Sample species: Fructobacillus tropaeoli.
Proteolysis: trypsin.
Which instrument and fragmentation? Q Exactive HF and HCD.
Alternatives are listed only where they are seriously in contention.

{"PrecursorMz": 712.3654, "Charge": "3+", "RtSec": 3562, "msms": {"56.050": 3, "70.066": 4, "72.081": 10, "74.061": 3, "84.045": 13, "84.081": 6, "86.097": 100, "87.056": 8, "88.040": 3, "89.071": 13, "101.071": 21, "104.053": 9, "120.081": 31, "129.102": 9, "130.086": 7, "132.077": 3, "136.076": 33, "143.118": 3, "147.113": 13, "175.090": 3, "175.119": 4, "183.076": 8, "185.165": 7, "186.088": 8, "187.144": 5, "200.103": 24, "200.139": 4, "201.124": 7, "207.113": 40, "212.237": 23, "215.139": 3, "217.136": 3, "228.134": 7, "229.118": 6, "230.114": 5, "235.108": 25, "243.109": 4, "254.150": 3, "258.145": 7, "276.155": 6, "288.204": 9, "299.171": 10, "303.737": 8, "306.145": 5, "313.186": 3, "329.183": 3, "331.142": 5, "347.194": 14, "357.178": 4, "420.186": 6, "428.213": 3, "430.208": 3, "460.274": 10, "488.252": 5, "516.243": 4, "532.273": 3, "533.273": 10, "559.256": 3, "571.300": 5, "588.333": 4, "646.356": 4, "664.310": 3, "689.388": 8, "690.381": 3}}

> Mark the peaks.
147.11,y1 +K
74.06,y1++
276.16,y2 +E
347.19,y3 +A
460.27,y4 +L
588.33,y5 +Q
689.39,y6 +T
235.11,b2 +AY
306.15,b3 +A
420.19,b4 +N
533.27,b5 +L
664.31,b6 +M
129.10,y1-H2O
130.09,y1-NH3
258.15,y2-H2O
329.18,y3-H2O
571.30,y5-NH3
516.24,b5-NH3
207.11,a2
186.09,internal AN
200.10,internal AQ
200.14,internal NL-CO
201.12,internal LD-CO
228.13,internal NL
229.12,internal LD
230.11,internal QT
243.11,internal NQ
299.17,internal ANL
313.19,internal AQL
331.14,internal MAQ
357.18,internal QLD
428.21,internal AQLD
430.21,internal ANLM
84.05,imm E-H2O
84.08,imm K-NH3
86.10,imm L/I
87.06,imm N
88.04,imm D
101.07,imm Q
104.05,imm M
136.08,imm Y

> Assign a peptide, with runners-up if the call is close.
  AYANLMAQLDLNQTQLAEK	0.99

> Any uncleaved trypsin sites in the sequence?
There are none.

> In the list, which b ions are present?
b2, b3, b4, b5 and b6.

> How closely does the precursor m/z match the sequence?
The computed m/z is 712.3649; the error is therefore +0.7 ppm.

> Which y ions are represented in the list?
y1, y2, y3, y4, y5 and y6.